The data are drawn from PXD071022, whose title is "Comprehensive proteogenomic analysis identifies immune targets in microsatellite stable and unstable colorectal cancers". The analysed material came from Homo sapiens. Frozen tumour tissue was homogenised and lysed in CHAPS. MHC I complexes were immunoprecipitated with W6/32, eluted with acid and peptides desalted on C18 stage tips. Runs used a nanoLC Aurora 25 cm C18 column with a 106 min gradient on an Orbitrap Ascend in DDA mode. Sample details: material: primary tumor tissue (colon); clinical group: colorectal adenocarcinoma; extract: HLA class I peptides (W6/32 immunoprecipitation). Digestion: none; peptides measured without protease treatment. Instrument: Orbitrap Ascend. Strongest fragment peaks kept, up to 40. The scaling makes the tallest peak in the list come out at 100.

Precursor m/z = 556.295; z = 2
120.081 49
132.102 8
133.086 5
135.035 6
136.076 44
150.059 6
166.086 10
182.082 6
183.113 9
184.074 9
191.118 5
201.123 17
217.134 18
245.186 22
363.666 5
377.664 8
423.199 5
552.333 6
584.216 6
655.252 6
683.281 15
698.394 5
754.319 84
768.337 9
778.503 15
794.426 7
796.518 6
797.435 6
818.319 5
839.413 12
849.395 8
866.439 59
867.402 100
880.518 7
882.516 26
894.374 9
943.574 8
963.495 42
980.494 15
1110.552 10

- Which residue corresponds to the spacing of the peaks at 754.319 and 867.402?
  A difference of 113.083 is observed; it matches leucine or isoleucine (L/I), residue mass 113.084.

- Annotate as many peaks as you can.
  132.102 = y(1), 245.186 = y(2), 377.664 = b(7)++, 584.216 = b(5), 683.281 = b(6), 754.319 = b(7), 839.413 = a(8), 849.395 = b(8)-H2O, 867.402 = b(8), 980.494 = b(9)

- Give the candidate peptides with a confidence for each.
  GHEEMVALLL
Certainty: 99%

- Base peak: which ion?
  m/z 867.402 is labelled b(8), which refers to the first 8 residues (GHEEMVAL), charge 1+.

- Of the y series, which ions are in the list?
  y1 and y2.